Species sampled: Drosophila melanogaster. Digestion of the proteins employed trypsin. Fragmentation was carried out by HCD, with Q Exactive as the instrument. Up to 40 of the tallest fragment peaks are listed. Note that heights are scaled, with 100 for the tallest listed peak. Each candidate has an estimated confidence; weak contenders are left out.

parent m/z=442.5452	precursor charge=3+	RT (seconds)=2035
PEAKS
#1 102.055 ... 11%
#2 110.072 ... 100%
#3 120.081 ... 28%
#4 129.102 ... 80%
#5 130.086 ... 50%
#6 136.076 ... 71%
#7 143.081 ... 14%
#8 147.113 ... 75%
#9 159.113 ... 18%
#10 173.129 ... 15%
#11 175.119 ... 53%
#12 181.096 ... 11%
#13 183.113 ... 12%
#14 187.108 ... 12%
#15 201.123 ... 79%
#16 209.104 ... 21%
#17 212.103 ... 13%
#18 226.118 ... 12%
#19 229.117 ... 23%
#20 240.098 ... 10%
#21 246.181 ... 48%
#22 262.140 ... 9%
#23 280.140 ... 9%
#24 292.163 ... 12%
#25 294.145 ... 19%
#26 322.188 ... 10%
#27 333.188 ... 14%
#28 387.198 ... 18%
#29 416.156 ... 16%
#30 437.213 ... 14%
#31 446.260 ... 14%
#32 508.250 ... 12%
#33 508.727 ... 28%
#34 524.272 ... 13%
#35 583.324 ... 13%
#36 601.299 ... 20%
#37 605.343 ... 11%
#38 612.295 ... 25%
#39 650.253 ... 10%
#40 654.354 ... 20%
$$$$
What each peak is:
110.072	imm. H
129.102	y1-18
130.086	y1-17
136.076	imm. Y
147.113	y1
181.096	b2-64
246.181	y2
416.156	internal HYD
524.272	y4
601.299	b6-64
ID: M(+15.99)PSVAYHYDVK
ID confidence: fairly high
PTMs: oxidation on M1 | Chemical formula: C60H88N14O18S | Order not fixed by the main ion series: M1-H7, Y8-D9